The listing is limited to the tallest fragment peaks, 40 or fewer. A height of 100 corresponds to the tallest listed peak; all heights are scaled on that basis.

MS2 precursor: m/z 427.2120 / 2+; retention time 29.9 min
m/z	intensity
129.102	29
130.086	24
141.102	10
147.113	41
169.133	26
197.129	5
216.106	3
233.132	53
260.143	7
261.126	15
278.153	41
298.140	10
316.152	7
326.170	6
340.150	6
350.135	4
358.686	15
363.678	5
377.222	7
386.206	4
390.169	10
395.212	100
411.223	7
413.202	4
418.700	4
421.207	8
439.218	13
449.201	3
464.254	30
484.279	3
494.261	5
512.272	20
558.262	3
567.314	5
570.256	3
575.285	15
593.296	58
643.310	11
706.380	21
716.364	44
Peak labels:
129.10: y1-H2O
130.09: y1-NH3
147.11: y1
197.13: b2-CH4SO
233.13: a2
260.14: y2-H2O
261.13: b2
278.15: y2
298.14: internal ESV-H2O
316.15: internal ESV
326.17: b3-CH4SO
377.22: y3
390.17: b3
395.21: p-CH4SO 2+
413.20: b4-CH4SO
418.70: p-NH3 2+
464.25: y4
512.27: b5-CH4SO
558.26: b5-H2O
575.29: y5-H2O
593.30: y5
643.31: b6-CH4SO
706.38: y6
Rank 1: M(+15.99)LESVMK (confidence 0.99)
PTMs: oxidation on M1
Elemental formula: C35H64N8O12S2
Intensity explained: 76%
Bond coverage: 6 of 6
Species: Homo sapiens
Observed mass: 852.409 Da
Residues whose order the peaks leave open: none

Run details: Sampled organism(s): Homo sapiens. Protease for the digest: trypsin. Spectra were acquired by HCD fragmentation.